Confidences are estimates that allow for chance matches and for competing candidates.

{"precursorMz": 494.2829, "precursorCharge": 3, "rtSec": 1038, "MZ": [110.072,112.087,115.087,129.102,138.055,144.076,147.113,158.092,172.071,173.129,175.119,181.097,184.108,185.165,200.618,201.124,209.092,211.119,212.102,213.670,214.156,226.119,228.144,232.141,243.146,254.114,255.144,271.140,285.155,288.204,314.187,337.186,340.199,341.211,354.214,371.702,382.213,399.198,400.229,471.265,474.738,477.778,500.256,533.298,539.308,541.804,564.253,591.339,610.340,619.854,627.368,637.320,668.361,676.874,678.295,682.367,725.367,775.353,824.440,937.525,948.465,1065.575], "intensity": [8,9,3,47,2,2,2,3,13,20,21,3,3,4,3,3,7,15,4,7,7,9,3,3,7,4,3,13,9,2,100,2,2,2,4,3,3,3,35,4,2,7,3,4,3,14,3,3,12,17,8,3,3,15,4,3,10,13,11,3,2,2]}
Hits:
- KNGVQLVDARPAGR (99%)
Mods: none; Molecular formula: C62H109N23O19; Share of listed intensity explained: 65%; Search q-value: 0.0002; Measured neutral mass: 1479.827 Da; Residues whose order the peaks leave open: L6-V7, A9-R10, P11-A12
Fragment ions: 112.087 (imm(R-NH3)); 144.076 (int NG-CO); 158.092 (y1-NH3+); 172.071 (int NG); 175.119 (y1+); 200.618 (y4++); 226.119 (b2-NH3+); 228.144 (int AR); 232.141 (y2+); 243.146 (b2+); 255.144 (b5-H2O++); 271.140 (int NGV); 285.155 (int GVQ); 314.187 (y6++); 371.702 (y7++); 382.213 (b4-NH3+); 399.198 (int NGVQ); 400.229 (y4+); 477.778 (y9++); 533.298 (y10-NH3++); 539.308 (y5-NH3+); 541.804 (y10++); 591.339 (y11++); 610.340 (y6-NH3+); 619.854 (y12++); 627.368 (y6+); 668.361 (y13-NH3++); 676.874 (y13++); 725.367 (y7-NH3+); 824.440 (y8-NH3+); 937.525 (y9-NH3+); 1065.575 (y10-NH3+)

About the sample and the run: Organism: Hyphomicrobium sp. MC8b. Experimental condition: strain: MC8b; material: cells; medium: mineral minimal medium; time: exponential phase; genome: PRJEB40967. Protein cleavage by trypsin. Note that the instrument was Q Exactive HF.